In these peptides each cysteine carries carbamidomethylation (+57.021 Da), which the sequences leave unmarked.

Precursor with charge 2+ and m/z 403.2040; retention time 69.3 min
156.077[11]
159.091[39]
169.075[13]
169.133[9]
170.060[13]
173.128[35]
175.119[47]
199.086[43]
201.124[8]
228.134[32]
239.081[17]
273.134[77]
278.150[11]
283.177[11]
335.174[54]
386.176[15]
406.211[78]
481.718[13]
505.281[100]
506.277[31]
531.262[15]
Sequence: NWVAGMK - probable, 95%
PTMs: none
Chemical formula: C36H56N10O9S
Calculated monoisotopic mass: 804.3952 Da
Precursor error: -2.2 ppm
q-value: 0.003
Source protein: D-2-hydroxyglutarate dehydrogenase (PA0317, Q9I6H4)
Peak labels: 159.091 imm W; 228.134 internal VAG; 273.134 a2; 278.150 y2; 335.174 y3; 406.211 y4; 505.281 y5

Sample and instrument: The specimen is from Pseudomonas aeruginosa PAO1. The sample: material: cells; medium: M9 minimal medium; time: 16 h (mid-log phase). Proteolytic enzyme: trypsin. These spectra were measured on Q Exactive.